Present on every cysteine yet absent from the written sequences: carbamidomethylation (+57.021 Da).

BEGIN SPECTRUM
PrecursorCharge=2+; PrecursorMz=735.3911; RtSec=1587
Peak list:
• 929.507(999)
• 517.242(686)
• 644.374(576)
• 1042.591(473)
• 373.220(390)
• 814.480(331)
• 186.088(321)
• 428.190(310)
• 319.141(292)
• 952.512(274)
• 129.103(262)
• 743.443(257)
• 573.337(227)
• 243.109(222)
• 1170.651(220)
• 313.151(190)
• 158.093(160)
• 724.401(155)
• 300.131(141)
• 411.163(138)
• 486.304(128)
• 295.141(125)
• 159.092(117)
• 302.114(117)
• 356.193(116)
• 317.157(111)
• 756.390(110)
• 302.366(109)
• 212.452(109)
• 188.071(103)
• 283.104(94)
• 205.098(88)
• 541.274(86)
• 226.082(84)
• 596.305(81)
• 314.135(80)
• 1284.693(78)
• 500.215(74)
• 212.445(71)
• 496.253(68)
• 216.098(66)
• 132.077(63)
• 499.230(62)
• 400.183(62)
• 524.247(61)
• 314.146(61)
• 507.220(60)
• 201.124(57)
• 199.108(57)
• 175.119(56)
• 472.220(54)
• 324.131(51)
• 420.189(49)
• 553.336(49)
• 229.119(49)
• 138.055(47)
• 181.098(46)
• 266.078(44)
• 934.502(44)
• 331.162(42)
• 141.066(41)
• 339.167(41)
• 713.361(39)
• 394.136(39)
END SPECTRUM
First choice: NANQIDAVASLPTR (prob. 99%)
Modified residues: none
Chemical formula: C61H104N20O22
Error: +2.9 ppm
Share of listed intensity explained: 58%
Backbone bonds with an ion: 11 of 13
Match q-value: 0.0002
Protein: Large ribosomal subunit protein uL10 (rplJ, Q5ZYQ2)
Residues: 119-132
Precursor neutral mass: 1468.768 Da
Residues whose order the peaks leave open: N1-A2, P12-T13
Peaks accounted for: y9 929.507 | y6 644.374 | y10 1042.591 | y3 373.220 | y8 814.480 | b2 186.088 | b4 428.190 | y7 743.443 | y5 573.337 | NQ internal 243.109 | y11 1170.651 | a2 158.093 | b3 300.131 | b4-NH3 411.163 | y4 486.304 | y3-NH3 356.193 | b3-NH3 283.104 | b5 541.274 | y12 1284.693 | b5-NH3 524.247 | ANQ internal 314.146 | SL internal 201.124 | PT internal 199.108 | y1 175.119 | ID internal 229.119 | PT-H2O internal 181.098

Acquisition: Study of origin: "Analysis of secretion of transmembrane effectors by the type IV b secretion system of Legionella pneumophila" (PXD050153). Species: Legionella pneumophila. Digestion was done with trypsin. Acquisition: HCD on Q Exactive.